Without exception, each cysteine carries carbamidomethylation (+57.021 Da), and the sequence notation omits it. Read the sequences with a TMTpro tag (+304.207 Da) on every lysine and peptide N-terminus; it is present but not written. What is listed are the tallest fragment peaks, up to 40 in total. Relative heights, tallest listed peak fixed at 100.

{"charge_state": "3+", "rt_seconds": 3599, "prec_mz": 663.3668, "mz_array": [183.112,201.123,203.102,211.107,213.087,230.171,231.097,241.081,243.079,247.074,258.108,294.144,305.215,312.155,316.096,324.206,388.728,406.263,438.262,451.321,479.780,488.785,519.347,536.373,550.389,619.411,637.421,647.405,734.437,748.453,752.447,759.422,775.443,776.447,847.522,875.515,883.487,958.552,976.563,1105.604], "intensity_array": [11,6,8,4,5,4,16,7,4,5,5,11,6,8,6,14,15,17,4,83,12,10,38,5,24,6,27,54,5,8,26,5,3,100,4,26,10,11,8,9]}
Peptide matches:
1. TLQEVTEMDSVK - confident
Modifications: only the fixed ones | Molecular formula: C73[13C]14H148N16[15N]4O29S | Calculated monoisotopic mass: 1987.0793 Da | Precursor mass error: -0.4 ppm | Backbone bonds with an ion: 11 of 11 | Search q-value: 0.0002 | Protein's organism: Homo sapiens | Precursor neutral mass: 1987.079 Da | Order taken from the database: none
Fragment annotation: 451.32 [y1]; 550.39 [y2]; 637.42 [y3]; 752.45 [y4]; 883.49 [y5]; 406.26 [b1]; 519.35 [b2]; 647.41 [b3]; 776.45 [b4]; 875.52 [b5]; 976.56 [b6]; 1105.60 [b7]; 734.44 [y4-H2O]; 759.42 [b4-NH3]; 958.55 [b6-H2O]; 619.41 [a3]; 748.45 [a4]; 847.52 [a5]; 183.11 [VT-H2O internal]; 201.12 [VT internal]; 203.10 [TE-CO internal]; 213.09 [TE-H2O internal]; 231.10 [TE internal]; 247.07 [MD internal]; 258.11 [QE internal]; 305.22 [cleaved tag]

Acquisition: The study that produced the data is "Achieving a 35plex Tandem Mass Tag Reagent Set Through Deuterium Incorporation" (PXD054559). The sample is from Homo sapiens. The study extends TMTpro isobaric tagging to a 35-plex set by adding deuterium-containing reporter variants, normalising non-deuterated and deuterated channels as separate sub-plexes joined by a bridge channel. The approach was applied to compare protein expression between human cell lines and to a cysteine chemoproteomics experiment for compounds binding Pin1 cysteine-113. Experimental condition: material: cells. Proteolysis was carried out with trypsin. The technique used to fragment the peptides was HCD.